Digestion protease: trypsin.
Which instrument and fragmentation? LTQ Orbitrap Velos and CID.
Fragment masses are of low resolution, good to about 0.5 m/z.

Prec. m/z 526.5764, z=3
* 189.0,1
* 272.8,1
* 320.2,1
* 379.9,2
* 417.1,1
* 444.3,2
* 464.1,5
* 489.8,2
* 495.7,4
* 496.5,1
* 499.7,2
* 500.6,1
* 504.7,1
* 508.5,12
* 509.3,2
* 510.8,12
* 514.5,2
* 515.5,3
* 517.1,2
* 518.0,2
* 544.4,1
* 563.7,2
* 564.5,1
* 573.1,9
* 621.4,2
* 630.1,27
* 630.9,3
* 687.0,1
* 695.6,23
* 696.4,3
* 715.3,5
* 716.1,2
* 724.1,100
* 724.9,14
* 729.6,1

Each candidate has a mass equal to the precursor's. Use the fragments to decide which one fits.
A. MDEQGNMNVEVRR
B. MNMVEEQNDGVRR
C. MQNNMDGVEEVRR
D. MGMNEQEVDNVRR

D = MGMNEQEVDNVRR.

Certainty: 0.99
Ion assignments: y12++ 724.1; y10++ 630.1; y11++ 695.6; y8++ 508.5; y9++ 573.1; y11+++ 464.1; y7++ 444.3; y6++ 379.9; b9++ 518.0